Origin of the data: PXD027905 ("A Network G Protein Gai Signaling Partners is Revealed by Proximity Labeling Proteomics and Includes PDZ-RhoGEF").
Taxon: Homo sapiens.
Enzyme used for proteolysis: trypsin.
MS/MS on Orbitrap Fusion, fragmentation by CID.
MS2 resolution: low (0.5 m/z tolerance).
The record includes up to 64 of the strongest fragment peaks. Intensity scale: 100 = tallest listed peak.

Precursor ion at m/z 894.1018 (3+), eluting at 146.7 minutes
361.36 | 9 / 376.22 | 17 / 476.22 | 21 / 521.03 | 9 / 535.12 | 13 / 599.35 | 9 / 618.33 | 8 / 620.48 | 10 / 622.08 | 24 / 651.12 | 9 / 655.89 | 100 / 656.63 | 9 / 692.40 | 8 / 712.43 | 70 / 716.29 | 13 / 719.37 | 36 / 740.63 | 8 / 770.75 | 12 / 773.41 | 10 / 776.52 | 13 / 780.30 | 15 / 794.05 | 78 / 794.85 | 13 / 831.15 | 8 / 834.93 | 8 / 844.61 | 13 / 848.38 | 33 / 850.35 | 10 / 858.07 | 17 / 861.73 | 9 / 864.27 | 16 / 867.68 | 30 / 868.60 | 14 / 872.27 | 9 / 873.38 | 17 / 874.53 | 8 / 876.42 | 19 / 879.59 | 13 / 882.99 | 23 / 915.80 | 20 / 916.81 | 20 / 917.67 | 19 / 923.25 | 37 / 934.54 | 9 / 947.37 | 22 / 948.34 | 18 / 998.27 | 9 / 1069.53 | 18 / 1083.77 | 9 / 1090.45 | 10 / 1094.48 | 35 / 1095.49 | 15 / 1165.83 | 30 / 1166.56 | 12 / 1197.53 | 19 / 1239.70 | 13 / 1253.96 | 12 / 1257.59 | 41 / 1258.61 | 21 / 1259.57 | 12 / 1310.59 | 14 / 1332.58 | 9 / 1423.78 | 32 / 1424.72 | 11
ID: [TMT6plex]-LEGDDNPVQLIYFVEDQDGER 99%
Elemental formula: C114[13C]4H179N28[15N]O42
Calculated mass: 2679.2867 Da
Intensity explained: 51%
Observed mass: 2679.284 Da
Order taken from the database: L1-N6, P7-V8, D16-Q17, D18-R21
Ion assignments:
361.36 | 9 ? / 376.22 | 17 ? / 476.22 | 21 y4 / 521.03 | 9 ? / 535.12 | 13 ? / 599.35 | 9 ? / 618.33 | 8 ? / 620.48 | 10 ? / 622.08 | 24 ? / 651.12 | 9 ? / 655.89 | 100 b10(2+) / 656.63 | 9 ? / 692.40 | 8 ? / 712.43 | 70 b11(2+) / 716.29 | 13 ? / 719.37 | 36 y6 / 740.63 | 8 ? / 770.75 | 12 ? / 773.41 | 10 ? / 776.52 | 13 ? / 780.30 | 15 ? / 794.05 | 78 b12(2+) / 794.85 | 13 ? / 831.15 | 8 ? / 834.93 | 8 ? / 844.61 | 13 ? / 848.38 | 33 y7 / 850.35 | 10 ? / 858.07 | 17 ? / 861.73 | 9 ? / 864.27 | 16 ? / 867.68 | 30 b13(2+) / 868.60 | 14 ? / 872.27 | 9 ? / 873.38 | 17 b6 / 874.53 | 8 b6 iso1 / 876.42 | 19 ? / 879.59 | 13 ? / 882.99 | 23 ? / 915.80 | 20 ? / 916.81 | 20 ? / 917.67 | 19 ? / 923.25 | 37 ? / 934.54 | 9 ? / 947.37 | 22 y8 / 948.34 | 18 ? / 998.27 | 9 ? / 1069.53 | 18 b8 / 1083.77 | 9 ? / 1090.45 | 10 ? / 1094.48 | 35 y9 / 1095.49 | 15 y9 iso1 / 1165.83 | 30 ? / 1166.56 | 12 ? / 1197.53 | 19 b9 / 1239.70 | 13 ? / 1253.96 | 12 ? / 1257.59 | 41 y10 / 1258.61 | 21 y10 iso1 / 1259.57 | 12 ? / 1310.59 | 14 b10 / 1332.58 | 9 ? / 1423.78 | 32 b11 / 1424.72 | 11 b11 iso1